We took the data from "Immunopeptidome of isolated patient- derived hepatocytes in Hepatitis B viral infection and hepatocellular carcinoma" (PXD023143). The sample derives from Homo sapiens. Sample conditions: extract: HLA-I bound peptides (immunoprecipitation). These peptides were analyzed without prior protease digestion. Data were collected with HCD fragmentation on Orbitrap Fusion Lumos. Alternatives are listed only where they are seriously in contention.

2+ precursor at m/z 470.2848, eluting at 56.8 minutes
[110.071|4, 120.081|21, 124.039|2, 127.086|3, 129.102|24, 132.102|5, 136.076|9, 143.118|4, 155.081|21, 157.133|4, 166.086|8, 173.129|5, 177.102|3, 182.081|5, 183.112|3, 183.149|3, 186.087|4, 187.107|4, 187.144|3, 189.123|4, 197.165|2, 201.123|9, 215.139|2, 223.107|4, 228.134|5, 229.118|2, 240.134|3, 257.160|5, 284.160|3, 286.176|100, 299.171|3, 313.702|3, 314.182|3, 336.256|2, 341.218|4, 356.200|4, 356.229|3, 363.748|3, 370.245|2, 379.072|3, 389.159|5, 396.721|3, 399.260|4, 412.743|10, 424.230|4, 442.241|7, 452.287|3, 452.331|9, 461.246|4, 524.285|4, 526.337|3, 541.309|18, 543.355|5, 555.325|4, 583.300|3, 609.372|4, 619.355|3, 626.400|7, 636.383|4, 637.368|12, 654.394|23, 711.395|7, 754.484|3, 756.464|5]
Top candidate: GQKQVIPGL (very strong)
Mods: none
Chemical formula: C42H74N12O12
Error: +0.1 ppm
Protein: Peptidyl-prolyl cis-trans isomerase FKBP11 (FKBP11, Q9NYL4)
Order not fixed by the main ion series: G1-Q2
Fragment ions:
* 127.086 = int PG-CO
* 132.102 = y1
* 155.081 = int PG
* 186.087 = b2
* 189.123 = y2
* 228.134 = int QV
* 257.160 = int QK
* 286.176 = y3
* 314.182 = b3
* 341.218 = int QVI
* 356.229 = int KQV
* 399.260 = y4
* 424.230 = b4-H2O
* 442.241 = b4
* 524.285 = b5-NH3
* 541.309 = b5
* 626.400 = a6
* 636.383 = b6-H2O
* 637.368 = b6-NH3
* 654.394 = b6
* 754.484 = y7